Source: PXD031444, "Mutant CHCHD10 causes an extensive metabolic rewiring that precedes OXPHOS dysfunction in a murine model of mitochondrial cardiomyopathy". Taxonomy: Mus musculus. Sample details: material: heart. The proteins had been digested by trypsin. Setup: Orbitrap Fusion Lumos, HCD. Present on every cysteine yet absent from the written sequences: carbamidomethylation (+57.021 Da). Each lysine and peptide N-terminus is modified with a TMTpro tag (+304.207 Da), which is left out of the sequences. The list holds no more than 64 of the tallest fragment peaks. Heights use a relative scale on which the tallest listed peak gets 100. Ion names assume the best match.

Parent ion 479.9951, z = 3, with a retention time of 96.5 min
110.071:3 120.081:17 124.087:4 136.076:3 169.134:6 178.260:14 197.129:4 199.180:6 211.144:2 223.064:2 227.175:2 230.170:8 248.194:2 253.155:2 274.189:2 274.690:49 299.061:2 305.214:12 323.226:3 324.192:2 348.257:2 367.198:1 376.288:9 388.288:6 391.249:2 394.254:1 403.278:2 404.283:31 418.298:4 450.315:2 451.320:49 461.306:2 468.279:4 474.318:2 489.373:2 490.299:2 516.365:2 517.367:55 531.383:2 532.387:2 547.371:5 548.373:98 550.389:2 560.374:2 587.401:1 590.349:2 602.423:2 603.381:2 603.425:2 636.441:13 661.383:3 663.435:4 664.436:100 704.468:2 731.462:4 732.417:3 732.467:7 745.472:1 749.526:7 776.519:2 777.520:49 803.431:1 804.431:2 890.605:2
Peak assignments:
| m/z | ion |
|---|---|
| 451.320 | y1 +K |
| 548.373 | y2 +P |
| 274.690 | y2++ |
| 461.306 | y5++ +FLI |
| 404.283 | b1 +V |
| 517.367 | b2 +L |
| 664.436 | b3 +F |
| 777.520 | b4 +L |
| 890.605 | b5 +I |
| 376.288 | a1 |
| 489.373 | a2 |
| 636.441 | a3 |
| 749.526 | a4 |
| 474.318 | precursor-NH3+++ |
| 199.180 | internal LI-CO |
| 211.144 | internal IP |
| 227.175 | internal LI |
| 120.081 | F immonium |
| 305.214 | whole tag |
Call: VLFLIPK 0.98
Calculated mass: 1436.9616 Da
Error: +1.3 ppm
Intensity explained: 79%
Cleavages seen: 6 of 6
Observed mass: 1436.963 Da
Order taken from the database: none